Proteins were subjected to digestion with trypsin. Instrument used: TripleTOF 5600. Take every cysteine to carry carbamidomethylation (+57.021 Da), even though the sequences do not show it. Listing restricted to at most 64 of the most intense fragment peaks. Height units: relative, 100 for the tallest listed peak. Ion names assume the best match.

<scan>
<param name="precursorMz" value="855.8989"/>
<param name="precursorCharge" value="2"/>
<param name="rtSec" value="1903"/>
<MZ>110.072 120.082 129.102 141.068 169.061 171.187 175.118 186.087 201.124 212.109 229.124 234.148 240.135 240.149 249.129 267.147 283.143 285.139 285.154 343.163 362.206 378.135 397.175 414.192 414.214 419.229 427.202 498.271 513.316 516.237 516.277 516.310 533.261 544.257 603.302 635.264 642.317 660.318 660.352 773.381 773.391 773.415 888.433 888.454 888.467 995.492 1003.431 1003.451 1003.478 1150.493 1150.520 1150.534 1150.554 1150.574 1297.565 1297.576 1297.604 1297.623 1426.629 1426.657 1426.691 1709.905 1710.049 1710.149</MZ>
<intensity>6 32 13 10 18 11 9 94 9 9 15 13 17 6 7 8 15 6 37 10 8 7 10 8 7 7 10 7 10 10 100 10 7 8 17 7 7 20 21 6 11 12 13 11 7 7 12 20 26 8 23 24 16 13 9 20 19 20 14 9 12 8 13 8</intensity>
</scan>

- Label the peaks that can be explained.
  120.08,Imm-F
129.10,y1-H2O
169.06,b2-NH3
186.09,b2
234.15,y2
267.15,b3-H2O
285.15,b3
343.16,int NVE
362.21,y4
397.18,b4-NH3
414.19,b4
419.23,y5
498.27,y6-H2O
516.28,y6
603.30,y7
642.32,y8-H2O
660.32,y8
773.42,y9
888.43,y10
1003.48,y11
1150.53,y12
1297.60,y13
1426.66,y14

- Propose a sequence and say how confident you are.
  #1 ANVEFFDDLGSPGGASK | confident, 99%

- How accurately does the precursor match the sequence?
  Referenced to the computed m/z of 855.9021, the error is -3.8 ppm.

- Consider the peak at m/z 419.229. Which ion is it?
  m/z 419.229 is due to y5, that is, the last 5 residues (GGASK), charge 1+.

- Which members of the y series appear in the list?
  y2, y4, y5, y6, y7, y8, y9, y10, y11, y12, y13 and y14.

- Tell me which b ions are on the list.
  b2, b3 and b4.